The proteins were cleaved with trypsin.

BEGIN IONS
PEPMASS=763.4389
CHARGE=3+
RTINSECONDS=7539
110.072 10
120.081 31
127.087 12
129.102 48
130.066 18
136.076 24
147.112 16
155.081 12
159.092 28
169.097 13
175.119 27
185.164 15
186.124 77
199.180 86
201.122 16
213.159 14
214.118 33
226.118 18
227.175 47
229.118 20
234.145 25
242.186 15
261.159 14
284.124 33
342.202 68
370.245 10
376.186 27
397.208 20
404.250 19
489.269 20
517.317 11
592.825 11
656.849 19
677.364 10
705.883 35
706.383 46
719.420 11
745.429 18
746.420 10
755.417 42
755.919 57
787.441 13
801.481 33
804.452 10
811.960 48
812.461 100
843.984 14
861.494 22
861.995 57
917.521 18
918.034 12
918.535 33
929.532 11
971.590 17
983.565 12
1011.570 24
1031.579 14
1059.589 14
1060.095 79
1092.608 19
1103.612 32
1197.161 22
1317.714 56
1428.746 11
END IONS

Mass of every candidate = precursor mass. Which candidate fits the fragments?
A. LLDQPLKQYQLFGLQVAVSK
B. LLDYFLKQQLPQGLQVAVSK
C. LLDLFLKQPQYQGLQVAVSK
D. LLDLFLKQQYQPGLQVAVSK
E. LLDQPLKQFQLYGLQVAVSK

LLDLFLKQPQYQGLQVAVSK, choice C. Matched b and y ions per candidate: 8 for A, 8 for B, 14 for C, 12 for D and 8 for E.

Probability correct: 99%
Ion assignments:
120.081 Imm-F
129.102 y1-H2O
136.076 Imm-Y
147.112 y1
199.180 a2
227.175 b2
234.145 y2
342.202 b3
370.245 int. LKQ
376.186 int. DLF
404.250 y4
489.269 int. LDLF
517.317 int. FLKQ
787.441 y14^2
801.481 y8
843.984 y15^2
917.521 y16^2
929.532 y9
971.590 b8
1031.579 y18^2
1092.608 y10
1317.714 y12
1428.746 y13-NH3